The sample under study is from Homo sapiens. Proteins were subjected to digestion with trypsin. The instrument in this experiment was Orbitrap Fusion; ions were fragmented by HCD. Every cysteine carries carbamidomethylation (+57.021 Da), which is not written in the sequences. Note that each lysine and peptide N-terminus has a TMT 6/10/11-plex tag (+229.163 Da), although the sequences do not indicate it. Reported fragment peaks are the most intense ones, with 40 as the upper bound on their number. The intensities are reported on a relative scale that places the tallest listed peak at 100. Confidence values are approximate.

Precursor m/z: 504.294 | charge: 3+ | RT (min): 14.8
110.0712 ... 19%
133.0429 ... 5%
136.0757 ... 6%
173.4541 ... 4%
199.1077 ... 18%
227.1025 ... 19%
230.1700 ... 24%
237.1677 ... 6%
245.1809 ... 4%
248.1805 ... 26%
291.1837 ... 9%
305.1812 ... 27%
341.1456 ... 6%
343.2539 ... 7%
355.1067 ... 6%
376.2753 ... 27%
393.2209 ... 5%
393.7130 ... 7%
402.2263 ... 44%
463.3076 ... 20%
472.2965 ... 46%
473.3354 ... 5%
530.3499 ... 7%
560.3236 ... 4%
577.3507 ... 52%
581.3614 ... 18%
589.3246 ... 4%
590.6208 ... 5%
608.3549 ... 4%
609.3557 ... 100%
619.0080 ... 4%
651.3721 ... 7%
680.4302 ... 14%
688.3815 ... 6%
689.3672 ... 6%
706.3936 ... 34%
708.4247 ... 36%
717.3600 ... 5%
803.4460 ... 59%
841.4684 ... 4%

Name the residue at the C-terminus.
Residue: lysine (K).

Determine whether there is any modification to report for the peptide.
Modifications to report: none.

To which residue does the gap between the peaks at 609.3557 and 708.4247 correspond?
Taking the difference yields 99.0690, in agreement with valine (V), residue mass 99.0684.

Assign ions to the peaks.
376.2753 is y1 +K, 463.3076 is y2 +S, 577.3507 is y3 +N, 706.3936 is y4 +E, 803.4460 is y5 +P, 402.2263 is y5++, 343.2539 is b1 +I, 472.2965 is b2 +E, 609.3557 is b3 +H, 305.1812 is b3++, 708.4247 is b4 +V, 560.3236 is y3-NH3, 688.3815 is y4-H2O, 689.3672 is y4-NH3, 393.2209 is y5-H2O++, 393.7130 is y5-NH3++, 581.3614 is a3, 680.4302 is a4, 199.1077 is internal PE-CO, 227.1025 is internal PE, 341.1456 is internal PEN, 110.0712 is Imm-H, 230.1700 is cleaved tag

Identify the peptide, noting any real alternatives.
IEHVPENSK
Probability: 99%

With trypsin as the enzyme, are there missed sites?
None were missed.

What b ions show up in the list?
b1, b2, b3 and b4.